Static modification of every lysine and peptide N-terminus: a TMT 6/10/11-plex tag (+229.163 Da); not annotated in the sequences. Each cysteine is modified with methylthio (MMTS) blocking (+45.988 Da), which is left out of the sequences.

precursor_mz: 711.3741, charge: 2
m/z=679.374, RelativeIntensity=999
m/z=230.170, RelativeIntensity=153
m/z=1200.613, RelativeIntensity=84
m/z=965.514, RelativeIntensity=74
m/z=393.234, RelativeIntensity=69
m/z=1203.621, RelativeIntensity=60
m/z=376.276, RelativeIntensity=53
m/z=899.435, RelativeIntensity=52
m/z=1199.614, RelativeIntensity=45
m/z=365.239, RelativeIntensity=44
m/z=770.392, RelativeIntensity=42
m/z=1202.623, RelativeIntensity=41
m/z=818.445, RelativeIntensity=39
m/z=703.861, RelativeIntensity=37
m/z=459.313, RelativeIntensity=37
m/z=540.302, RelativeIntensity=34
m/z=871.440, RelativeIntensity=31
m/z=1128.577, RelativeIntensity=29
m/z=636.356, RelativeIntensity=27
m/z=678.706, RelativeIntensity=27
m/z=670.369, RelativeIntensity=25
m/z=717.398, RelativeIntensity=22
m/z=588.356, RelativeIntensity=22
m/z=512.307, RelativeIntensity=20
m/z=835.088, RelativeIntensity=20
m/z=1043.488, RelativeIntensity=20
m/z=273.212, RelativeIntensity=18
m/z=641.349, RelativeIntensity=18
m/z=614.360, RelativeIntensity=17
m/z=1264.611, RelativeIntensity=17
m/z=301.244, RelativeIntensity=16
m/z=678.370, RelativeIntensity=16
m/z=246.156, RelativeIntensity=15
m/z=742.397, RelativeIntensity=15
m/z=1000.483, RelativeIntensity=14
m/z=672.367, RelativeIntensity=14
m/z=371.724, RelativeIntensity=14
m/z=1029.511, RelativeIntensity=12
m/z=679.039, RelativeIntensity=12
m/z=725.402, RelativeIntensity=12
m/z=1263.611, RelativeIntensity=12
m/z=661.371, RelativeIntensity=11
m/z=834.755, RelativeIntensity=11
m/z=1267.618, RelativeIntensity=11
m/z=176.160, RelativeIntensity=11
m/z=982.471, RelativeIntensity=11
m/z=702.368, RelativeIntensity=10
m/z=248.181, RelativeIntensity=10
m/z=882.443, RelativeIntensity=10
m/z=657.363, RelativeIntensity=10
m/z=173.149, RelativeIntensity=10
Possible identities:
1. YFTEEM(+15.99)K 0.99
PTMs: oxidation on M6
Chemical formula: C59[13C]8H102N10[15N]2O19S
Calculated monoisotopic mass: 1420.7314 Da
Error: +1.6 ppm
Cleavages seen: 6 of 6
Protein: Myomesin 2 (Myom2, Q14BI5)
Measured neutral mass: 1420.734 Da
Order not fixed by the main ion series: none
Fragment assignments: 230.170 whole tag, 365.239 a1, 376.276 y1, 393.234 b1, 459.313 y2-CH4SO, 512.307 a2, 540.302 b2, 588.356 y3-CH4SO, 641.349 b3, 679.374 parent-CH4SO(2+), 702.368 parent-H2O(2+), 717.398 y4-CH4SO, 742.397 a4, 770.392 b4, 818.445 y5-CH4SO, 871.440 a5, 882.443 y5, 899.435 b5, 965.514 y6-CH4SO, 982.471 b6-CH4SO, 1029.511 y6

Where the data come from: The sample was obtained from Mus musculus. Conditions of this sample: strain: C57BL/6J; material: quadriceps muscle; extract: TiO2 phosphopeptide enrichment (acetyl-lysine flow-through); sex: male; mixed groups: young, aged, aged + Corylin, pooled reference. For digestion, trypsin was used. Instrument = Orbitrap Fusion Lumos.